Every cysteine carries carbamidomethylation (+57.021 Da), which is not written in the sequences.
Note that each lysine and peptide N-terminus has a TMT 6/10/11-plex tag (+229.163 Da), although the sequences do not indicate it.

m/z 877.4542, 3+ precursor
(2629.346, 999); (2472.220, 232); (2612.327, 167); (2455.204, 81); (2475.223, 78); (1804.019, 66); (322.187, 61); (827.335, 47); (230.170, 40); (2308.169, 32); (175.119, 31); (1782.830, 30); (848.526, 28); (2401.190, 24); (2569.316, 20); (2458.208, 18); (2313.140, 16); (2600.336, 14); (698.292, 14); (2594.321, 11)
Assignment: SSSKPSNNAKDECSEFR (confidence 90%)
Modifications: only the fixed ones
Chemical formula: C101[13C]12H183N28[15N]3O38S
Mass error: +1.3 ppm
Explained intensity: 16%
Backbone bonds with an ion: 5 of 16
Measured neutral mass: 2629.341 Da
Order not fixed by the main ion series: S1-K4, P5-D11, C13-E15
Fragment matches: [(175.12, "y1"), (322.19, "y2"), (698.29, "y5"), (827.34, "y6"), (1782.83, "y13"), (848.53, "b4"), (1804.02, "b11"), (230.17, "intact tag")]

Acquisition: Taxon: Homo sapiens. The digestion used trypsin. Instrument = Q Exactive HF-X. Note that fragments of known charge are reported as if singly charged.